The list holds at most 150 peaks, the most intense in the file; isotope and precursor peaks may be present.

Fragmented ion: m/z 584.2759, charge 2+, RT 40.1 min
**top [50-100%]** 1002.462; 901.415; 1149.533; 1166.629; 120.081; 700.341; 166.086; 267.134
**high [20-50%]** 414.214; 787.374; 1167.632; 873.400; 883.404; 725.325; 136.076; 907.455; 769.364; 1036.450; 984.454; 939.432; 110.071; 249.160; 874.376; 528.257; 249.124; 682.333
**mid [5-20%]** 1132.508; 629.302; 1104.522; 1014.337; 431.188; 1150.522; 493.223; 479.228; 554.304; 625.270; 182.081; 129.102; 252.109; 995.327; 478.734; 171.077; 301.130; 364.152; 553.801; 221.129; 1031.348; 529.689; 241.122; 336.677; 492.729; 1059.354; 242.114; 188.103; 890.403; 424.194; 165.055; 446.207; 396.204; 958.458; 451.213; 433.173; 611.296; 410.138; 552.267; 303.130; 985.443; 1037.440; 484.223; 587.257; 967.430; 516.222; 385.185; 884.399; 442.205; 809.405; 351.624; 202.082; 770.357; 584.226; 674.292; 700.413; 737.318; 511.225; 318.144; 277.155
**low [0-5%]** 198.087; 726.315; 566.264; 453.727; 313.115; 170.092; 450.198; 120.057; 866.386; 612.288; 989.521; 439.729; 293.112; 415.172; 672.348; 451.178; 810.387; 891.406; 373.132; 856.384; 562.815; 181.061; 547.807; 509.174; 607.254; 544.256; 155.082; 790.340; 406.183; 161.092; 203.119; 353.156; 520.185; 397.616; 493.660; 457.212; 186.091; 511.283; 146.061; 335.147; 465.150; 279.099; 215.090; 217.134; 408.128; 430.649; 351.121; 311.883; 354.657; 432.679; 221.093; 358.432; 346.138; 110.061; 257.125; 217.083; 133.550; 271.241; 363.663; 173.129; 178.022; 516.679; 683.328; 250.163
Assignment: IYHNTASNTF
Certainty: 0.99
Modifications: none; Chemical formula: C52H74N14O17; Theoretical neutral mass: 1166.5356 Da; Precursor mass error: +1.4 ppm; Cleavages seen: 8 of 9; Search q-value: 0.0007; From protein: Ena/VASP-like protein (EVL, Q9UI08); Location: 38-47; Observed mass: 1166.537 Da; Residues the ladder does not order: I1-Y2
Marked peaks:
110.071 → immonium H
120.081 → immonium F
136.076 → immonium Y
166.086 → y1
202.082 → int(SN)
249.124 → y2-H2O
249.160 → a2
250.163 → a2+i
252.109 → int(HN)
267.134 → y2
277.155 → b2
301.130 → int(YH)
303.130 → int(SNT)
335.147 → int(HNT-H2O)
353.156 → int(HNT)
364.152 → y3-NH3
385.185 → b7-H2O^2
396.204 → b3-H2O
414.214 → b3
415.172 → int(YHN)
424.194 → int(HNTA)
442.205 → b8-H2O^2
450.198 → y4-H2O
451.178 → y4-NH3
451.213 → b8^2
492.729 → b9-H2O^2
493.223 → b9-NH3^2
511.225 → b4-NH3
516.222 → int(YHNT)
528.257 → b4
611.296 → b5-H2O
629.302 → b5
672.348 → a6
682.333 → b6-H2O
700.341 → b6
769.364 → b7-H2O
787.374 → b7
874.376 → y8-NH3
883.404 → b8-H2O
884.399 → b8-H2O+i
901.415 → b8
984.454 → b9-H2O
985.443 → b9-NH3
1002.462 → b9
1036.450 → y9-H2O
1037.440 → y9-NH3

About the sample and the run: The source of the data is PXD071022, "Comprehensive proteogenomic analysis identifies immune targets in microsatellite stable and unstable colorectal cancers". This sample is of Homo sapiens origin. Sample conditions: material: primary tumor tissue (colon); clinical group: colorectal adenocarcinoma; extract: HLA class I peptides (W6/32 immunoprecipitation). No protease was added before measurement. For these measurements the instrument was Orbitrap Ascend.